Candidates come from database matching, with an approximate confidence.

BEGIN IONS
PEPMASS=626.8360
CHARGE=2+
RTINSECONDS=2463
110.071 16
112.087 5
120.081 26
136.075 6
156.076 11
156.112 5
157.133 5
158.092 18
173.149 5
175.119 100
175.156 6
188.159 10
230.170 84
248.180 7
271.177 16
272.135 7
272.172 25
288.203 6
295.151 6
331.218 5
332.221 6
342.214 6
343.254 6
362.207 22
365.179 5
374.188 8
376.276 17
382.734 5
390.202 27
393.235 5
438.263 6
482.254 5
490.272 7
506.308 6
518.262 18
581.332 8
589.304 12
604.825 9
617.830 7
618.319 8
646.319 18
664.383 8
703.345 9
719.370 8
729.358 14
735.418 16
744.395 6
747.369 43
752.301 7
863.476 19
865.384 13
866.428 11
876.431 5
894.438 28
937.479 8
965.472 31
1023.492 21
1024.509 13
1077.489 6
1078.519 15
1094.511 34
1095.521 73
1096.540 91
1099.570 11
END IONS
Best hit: (+229.16)-C(+57.02)QAGTFALR [confident]
PTMs: a TMT 6/10/11-plex tag on the N-terminus and carbamidomethylation on C1
Calculated mass: 1251.6597 Da
Error: -1.8 ppm
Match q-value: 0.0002
From protein: Laminin subunit alpha-1 (Lama1, P19137)
Position in protein: 1139-1147
Stretches of unproven order: none
Peaks accounted for:
- y1, 175.119
- y2, 288.203
- y4, 506.308
- y6, 664.383
- y7, 735.418
- y8, 863.476
- b1, 390.202
- b2, 518.262
- b3, 589.304
- b4, 646.319
- b5, 747.369
- b6, 894.438
- b7, 965.472
- y1-NH3, 158.092
- y2-NH3, 271.177
- y3-NH3, 342.214
- b5-H2O, 729.358
- b6-H2O, 876.431
- a1, 362.207
- a2, 490.272
- a5, 719.370
- a7, 937.479
- precursor-H2O++, 617.830
- precursor-NH3++, 618.319
- immonium R-NH3, 112.087
- immonium F, 120.081
- intact tag, 230.170

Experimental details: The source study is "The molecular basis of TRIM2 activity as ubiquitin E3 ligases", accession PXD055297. Organisms in this study: Homo sapiens and Mus musculus. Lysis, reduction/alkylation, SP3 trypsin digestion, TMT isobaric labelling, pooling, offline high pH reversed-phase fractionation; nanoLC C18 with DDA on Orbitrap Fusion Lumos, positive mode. The peptides result from digestion with trypsin. The fragmentation method was HCD.